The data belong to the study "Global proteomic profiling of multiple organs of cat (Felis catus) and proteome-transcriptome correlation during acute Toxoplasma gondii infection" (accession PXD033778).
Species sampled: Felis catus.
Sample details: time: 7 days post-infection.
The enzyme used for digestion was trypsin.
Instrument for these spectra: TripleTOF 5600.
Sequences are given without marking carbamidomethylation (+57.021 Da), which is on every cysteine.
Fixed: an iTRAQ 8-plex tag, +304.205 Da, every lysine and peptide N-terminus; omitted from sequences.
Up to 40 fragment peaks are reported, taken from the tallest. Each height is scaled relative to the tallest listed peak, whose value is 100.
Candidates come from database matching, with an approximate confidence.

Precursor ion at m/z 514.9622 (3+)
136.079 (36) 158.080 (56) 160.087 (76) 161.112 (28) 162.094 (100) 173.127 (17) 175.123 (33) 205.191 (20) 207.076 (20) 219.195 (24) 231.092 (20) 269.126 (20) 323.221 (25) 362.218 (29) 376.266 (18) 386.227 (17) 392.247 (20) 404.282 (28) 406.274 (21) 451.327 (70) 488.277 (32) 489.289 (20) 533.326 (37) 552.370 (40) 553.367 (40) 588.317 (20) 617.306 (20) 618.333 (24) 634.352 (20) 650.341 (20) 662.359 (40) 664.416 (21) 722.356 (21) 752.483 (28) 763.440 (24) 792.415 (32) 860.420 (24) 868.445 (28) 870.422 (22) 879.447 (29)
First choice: VEEESITK, probability 99%
Modified residues: only the fixed ones
Molecular formula: C53[13C]14H115N15[15N]2O23
Mass error: -7.4 ppm
Matched intensity: 16%
Backbone bonds with an ion: 5 of 7
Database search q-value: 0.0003
Measured neutral mass: 1541.865 Da
Ions assigned:
y2: 552.370
b3: 662.359
b2: 533.326
b1: 404.282
y4: 752.483
b5-H2O: 860.420